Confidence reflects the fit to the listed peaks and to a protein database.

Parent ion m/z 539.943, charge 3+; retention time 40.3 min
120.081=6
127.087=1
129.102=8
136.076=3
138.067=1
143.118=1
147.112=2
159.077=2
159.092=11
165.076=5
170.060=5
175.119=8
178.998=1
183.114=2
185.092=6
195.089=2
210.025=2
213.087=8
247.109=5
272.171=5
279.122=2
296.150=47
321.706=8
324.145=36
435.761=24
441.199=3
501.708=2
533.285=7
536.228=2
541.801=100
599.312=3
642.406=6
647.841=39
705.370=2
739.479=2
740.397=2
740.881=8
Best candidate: HWPDPDLDLTRPR, secure
Modified residues: none
Molecular formula: C72H108N22O21
Calculated monoisotopic mass: 1616.8059 Da
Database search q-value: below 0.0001
Protein: Cytochrome P450 (RAM_03335, A0A9R0U625)
Organism: Amycolatopsis mediterranei
Observed mass: 1616.807 Da
Peaks accounted for: y1+ (175.119); y2+ (272.171); y5+ (642.406); y5++ (321.706); y7++ (435.761); y9++ (541.801); y10++ (599.312); y11++ (647.841); y12++ (740.881); b2+ (324.145); b4+ (536.228); y9-NH3++ (533.285); a2+ (296.150); PD-CO internal (185.092); PD internal (213.087); DPDL internal (441.199); W immonium (159.092)

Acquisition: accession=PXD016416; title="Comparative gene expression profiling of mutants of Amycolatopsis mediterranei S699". Species sampled: Amycolatopsis mediterranei S699. Sample conditions: material: cells. Enzyme used for proteolysis: trypsin. The experiment used Q Exactive as its mass spectrometer.